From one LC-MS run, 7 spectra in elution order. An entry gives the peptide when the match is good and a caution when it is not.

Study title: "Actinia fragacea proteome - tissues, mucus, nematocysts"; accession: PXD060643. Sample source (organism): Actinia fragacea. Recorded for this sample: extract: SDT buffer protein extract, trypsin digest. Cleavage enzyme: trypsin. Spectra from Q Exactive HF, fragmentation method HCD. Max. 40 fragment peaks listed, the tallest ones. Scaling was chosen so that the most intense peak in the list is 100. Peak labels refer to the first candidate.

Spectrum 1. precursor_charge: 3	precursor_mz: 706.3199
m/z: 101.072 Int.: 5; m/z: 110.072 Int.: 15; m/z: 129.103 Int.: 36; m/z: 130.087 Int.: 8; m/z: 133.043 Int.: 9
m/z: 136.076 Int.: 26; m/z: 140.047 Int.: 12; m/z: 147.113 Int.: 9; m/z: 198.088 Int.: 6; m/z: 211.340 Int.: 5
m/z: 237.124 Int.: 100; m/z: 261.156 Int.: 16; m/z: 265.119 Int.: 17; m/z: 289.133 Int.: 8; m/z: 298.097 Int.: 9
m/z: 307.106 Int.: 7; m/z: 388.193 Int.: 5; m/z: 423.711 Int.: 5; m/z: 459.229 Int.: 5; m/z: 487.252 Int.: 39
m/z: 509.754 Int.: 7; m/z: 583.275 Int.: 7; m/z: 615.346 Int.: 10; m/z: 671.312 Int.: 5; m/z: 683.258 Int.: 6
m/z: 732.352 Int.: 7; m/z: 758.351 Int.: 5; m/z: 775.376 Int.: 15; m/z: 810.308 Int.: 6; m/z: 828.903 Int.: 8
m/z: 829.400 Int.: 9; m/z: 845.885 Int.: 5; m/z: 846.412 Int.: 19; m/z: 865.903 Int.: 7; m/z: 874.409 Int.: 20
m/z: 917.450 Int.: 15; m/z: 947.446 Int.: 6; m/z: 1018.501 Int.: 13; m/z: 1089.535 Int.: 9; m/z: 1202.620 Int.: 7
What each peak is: y1 +K at 147.113, y15 2+ at 845.885, b2 +HC(cam) at 298.097, y1-H2O at 129.103, y1-NH3 at 130.087, imm. H at 110.072, imm. C(cam) at 133.043, imm. Y at 136.076
Match: HC(cam)KPFTYSGC(cam)GGNKNNFK via the M+1 peak
Match confidence: 0.50
Runners-up: something unlisted, 0.50
Measured neutral mass: 2115.938 Da (M+1 peak)

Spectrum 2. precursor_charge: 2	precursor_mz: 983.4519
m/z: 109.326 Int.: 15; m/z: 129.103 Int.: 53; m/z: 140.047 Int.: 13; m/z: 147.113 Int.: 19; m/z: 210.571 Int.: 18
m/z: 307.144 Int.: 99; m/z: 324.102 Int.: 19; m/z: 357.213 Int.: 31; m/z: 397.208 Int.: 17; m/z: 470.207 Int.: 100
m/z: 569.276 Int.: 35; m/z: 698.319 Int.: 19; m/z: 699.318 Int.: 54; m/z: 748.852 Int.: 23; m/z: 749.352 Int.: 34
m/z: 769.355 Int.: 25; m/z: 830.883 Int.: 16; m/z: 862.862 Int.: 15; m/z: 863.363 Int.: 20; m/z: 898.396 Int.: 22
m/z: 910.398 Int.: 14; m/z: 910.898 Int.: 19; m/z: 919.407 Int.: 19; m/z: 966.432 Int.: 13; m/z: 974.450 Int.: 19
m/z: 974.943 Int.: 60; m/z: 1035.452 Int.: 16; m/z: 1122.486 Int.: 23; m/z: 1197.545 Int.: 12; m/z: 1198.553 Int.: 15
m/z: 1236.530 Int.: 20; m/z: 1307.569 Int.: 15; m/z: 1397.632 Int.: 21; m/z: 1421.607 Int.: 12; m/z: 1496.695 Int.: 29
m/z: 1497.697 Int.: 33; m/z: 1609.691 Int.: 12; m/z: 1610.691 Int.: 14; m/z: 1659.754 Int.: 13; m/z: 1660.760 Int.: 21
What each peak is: y1 +K at 147.113, y2 +C(cam) at 307.144, y3 +Y at 470.207, y4 +V at 569.276, y6 +GE(me) at 769.355, y7 +E at 898.396, y8 +H at 1035.452, y9 +S at 1122.486, y10 +N at 1236.530, y11 +A at 1307.569, y12 +N at 1421.607, y14 +ST at 1609.691, y15 2+ +D at 862.862, y16 2+ +L at 919.407, b3 +KLD at 357.213, b11 at 1197.545, b13 +GE(me) at 1397.632, b13 2+ at 699.318, b14 +V at 1496.695, b14 2+ at 748.852, b15 +Y at 1659.754, b16 2+ +C(cam) at 910.398, y1-H2O at 129.103, y16-NH3 2+ at 910.898, precursor-H2O 2+ at 974.450, precursor-NH3 2+ at 974.943, int YC(cam) at 324.102, b14 2+ M+1 at 749.352, y15 2+ M+1 at 863.363, b11 M+1 at 1198.553, b14 M+1 at 1497.697, y14 M+1 at 1610.691, b15 M+1 at 1660.760
Match: KLDSTNANSHEGE(me)VYC(cam)K
Match confidence: 0.85
Runners-up: something unlisted, 0.15
Protein match: Cysteine and glycine-rich protein 1-like (LOC116306377, A0A6P8IYN5)
Measured neutral mass: 1964.889 Da
Order not fixed by the main ion series: S4-T5, G12-E13

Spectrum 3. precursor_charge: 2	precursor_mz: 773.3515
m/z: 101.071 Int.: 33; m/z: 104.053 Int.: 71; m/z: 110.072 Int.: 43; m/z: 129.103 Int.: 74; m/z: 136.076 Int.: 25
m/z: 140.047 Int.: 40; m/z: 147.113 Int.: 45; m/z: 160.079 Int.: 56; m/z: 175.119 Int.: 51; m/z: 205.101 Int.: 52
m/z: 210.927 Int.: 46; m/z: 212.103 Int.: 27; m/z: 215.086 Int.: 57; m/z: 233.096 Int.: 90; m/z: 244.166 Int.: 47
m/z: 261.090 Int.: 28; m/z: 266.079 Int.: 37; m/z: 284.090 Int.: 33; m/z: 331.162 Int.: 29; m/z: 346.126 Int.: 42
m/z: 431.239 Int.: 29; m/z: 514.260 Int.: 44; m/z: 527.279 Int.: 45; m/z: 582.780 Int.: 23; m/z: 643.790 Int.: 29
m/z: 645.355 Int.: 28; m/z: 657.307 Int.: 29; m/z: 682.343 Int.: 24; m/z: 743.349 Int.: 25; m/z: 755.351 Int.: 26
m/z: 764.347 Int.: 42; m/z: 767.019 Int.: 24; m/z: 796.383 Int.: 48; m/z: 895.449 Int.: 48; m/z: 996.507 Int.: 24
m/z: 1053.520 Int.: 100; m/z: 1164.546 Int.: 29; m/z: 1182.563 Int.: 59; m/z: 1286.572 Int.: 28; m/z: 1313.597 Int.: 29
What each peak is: y1 +K at 147.113, y3 +HF at 431.239, y5 +GH(cam) at 682.343, y6 +N at 796.383, y7 +V at 895.449, y8 +T at 996.507, y9 +G at 1053.520, y10 +E at 1182.563, y11 +M at 1313.597, y11 2+ at 657.307, b2 +MT at 233.096, y1-H2O at 129.103, y10-H2O at 1164.546, y10-H2O 2+ at 582.780, b2-H2O at 215.086, b3-H2O at 346.126, a2 at 205.101, precursor-H2O 2+ at 764.347, int ME at 261.090, imm. M at 104.053, imm. H at 110.072
Match: MTMEGTVNGH(cam)HFK
Match confidence: 0.70
Runners-up: something unlisted, 0.30
Measured neutral mass: 1544.688 Da

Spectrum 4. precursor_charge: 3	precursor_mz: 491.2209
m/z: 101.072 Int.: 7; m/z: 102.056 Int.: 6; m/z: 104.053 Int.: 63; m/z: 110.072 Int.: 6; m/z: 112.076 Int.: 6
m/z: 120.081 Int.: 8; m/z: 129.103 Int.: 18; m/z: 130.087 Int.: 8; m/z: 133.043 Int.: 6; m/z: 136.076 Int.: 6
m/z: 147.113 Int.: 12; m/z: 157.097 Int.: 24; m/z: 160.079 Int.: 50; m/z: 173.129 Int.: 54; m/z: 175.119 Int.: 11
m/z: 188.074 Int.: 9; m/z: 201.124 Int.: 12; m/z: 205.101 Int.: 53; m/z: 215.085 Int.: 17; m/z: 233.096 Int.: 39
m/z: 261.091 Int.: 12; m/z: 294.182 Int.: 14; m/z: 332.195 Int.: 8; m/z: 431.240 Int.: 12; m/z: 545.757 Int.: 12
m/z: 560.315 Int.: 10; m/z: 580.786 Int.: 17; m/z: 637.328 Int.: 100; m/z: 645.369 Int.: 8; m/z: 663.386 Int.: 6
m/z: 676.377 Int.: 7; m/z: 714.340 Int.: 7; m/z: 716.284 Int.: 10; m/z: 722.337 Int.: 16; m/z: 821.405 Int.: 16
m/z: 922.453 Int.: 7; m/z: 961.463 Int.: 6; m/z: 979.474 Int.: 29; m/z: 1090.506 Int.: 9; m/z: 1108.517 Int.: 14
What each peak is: y1 +K at 147.113, y2 +F at 294.182, y3 +H at 431.240, y6 +N(-nh3)GH at 722.337, y7 +V at 821.405, y8 +T at 922.453, y9 +G at 979.474, y10 +E at 1108.517, b2 +MT at 233.096, y1-H2O at 129.103, y1-NH3 at 130.087, y9-H2O at 961.463, y10-H2O at 1090.506, y10-H2O 2+ at 545.757, b2-H2O at 215.085, a2 at 205.101, int TV-CO at 173.129, int TV at 201.124, int ME at 261.091, imm. E at 102.056, imm. M at 104.053, imm. H at 110.072, imm. F at 120.081
Match: MTMEGTVN(-nh3)GHHFK
Match confidence: 0.70
Runners-up: something unlisted, 0.30
Measured neutral mass: 1470.641 Da

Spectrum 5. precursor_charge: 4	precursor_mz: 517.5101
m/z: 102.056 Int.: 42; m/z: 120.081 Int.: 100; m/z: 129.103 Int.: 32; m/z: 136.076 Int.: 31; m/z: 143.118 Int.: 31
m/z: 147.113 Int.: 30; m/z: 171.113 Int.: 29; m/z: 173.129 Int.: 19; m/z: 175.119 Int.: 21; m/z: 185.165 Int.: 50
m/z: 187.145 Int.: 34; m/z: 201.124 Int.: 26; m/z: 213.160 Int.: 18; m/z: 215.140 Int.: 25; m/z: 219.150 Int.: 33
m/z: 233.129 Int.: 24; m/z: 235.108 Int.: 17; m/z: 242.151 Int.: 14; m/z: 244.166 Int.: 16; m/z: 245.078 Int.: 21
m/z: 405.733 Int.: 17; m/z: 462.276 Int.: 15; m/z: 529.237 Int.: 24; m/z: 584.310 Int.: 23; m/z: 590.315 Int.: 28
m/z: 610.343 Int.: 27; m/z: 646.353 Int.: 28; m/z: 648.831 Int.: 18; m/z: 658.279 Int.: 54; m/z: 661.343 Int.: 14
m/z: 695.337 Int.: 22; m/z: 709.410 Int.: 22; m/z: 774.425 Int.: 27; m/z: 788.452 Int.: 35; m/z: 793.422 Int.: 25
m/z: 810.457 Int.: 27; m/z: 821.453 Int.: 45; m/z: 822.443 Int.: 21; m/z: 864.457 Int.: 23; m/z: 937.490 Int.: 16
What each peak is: y1 +R at 175.119, y4 +LQH(cam) at 610.343, y5 +V at 709.410, y6 +T at 810.457, y6 2+ at 405.733, y7 2+ +L at 462.276, y9 2+ +DE at 584.310, y10 2+ +E at 648.831, b4 at 529.237, b5 +E at 658.279, a1 at 102.056
Match: ERNEELEDELTVLQH(cam)R
Match confidence: 0.70
Runners-up: something unlisted, 0.30
Measured neutral mass: 2066.011 Da

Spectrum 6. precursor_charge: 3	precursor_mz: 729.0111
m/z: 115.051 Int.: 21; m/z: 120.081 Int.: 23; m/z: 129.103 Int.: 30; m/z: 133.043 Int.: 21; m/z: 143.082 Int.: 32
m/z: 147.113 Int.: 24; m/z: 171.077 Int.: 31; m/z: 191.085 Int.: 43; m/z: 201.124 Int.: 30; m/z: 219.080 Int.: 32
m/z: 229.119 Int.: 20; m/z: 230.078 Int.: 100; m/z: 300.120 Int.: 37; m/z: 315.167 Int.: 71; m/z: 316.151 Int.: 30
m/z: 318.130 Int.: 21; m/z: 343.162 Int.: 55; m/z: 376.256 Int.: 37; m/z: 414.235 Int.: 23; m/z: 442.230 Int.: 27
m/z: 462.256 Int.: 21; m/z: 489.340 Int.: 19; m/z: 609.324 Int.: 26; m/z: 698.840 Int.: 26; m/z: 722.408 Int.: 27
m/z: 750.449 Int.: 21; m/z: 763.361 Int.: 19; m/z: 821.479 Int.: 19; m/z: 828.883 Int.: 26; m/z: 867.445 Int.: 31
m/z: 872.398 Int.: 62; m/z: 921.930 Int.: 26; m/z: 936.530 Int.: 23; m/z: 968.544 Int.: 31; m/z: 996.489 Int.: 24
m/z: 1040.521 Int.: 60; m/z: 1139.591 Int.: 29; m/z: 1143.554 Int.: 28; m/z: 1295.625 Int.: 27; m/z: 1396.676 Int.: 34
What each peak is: y1 +K at 147.113, y10 at 1295.625, y11 +T at 1396.676, y11 2+ at 698.840, y12 2+ +E at 763.361, y13 2+ +M at 828.883, y14 2+ +S at 872.398, y15 2+ +V at 921.930, b2 +GG at 115.051, b3 +D at 230.078, b4 +L at 343.162, b5 +V at 442.230, y1-H2O at 129.103, a4 at 315.167, a5 at 414.235, imm. F at 120.081
Match: GGDLVSMETDGEWTFLK(cam)DK
Match confidence: 0.65
Runners-up: GGDLVSMETDGE(cam)WTFLKDK, 0.05; something unlisted, 0.30
The site of the modification is ambiguous.
Measured neutral mass: 2184.011 Da

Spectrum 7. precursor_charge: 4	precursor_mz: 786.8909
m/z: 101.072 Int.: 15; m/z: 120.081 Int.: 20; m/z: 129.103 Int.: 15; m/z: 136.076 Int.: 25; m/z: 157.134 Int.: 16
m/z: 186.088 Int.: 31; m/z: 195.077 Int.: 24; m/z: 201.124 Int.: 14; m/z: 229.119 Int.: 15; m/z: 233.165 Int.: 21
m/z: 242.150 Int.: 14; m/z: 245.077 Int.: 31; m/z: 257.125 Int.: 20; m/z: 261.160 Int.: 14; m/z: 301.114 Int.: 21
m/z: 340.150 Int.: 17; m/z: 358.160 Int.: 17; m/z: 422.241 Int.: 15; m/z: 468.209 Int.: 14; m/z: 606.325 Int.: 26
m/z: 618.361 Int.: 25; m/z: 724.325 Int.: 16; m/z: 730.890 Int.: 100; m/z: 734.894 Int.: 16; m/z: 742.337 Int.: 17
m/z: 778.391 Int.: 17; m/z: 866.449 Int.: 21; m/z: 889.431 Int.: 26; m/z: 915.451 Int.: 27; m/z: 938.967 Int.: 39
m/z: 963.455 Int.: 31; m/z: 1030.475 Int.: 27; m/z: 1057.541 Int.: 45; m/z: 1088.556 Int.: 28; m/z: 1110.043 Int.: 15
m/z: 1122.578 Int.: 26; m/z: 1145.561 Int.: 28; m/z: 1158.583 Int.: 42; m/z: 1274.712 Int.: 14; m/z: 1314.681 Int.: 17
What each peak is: y3 +FQK at 422.241, y4 2+ +V at 261.160, y5 +P at 618.361, y6 +C(cam) at 778.391, y7 +H at 915.451, y8 +N(deam) at 1030.475, y9 +K at 1158.583, y14 2+ at 889.431, y15 2+ +V at 938.967, y18 2+ +NDI at 1110.043, y19 2+ +A at 1145.561, b2 +ED at 245.077, b3 +L at 358.160, b7 at 742.337, y1-H2O at 129.103, b3-H2O at 340.150, b4-H2O at 468.209, b7-H2O at 724.325, int QG at 186.088, int DL-CO at 201.124, int DL at 229.119, int LQ at 242.150, int GQA at 257.125, int AND at 301.114, imm. Q at 101.072, imm. F at 120.081, imm. Y at 136.076
Match: EDLQGQAIANDIVELDYVKN(deam)HC(cam)PVFQK
Match confidence: 0.98
Runners-up: none close
Protein match: Uncharacterized protein LOC116290932 (LOC116290932, A0A6P8HBW4)
Measured neutral mass: 3143.534 Da
Order not fixed by the main ion series: E1-D2, Q4-A7, N10-I12, E14-V18, F25-K27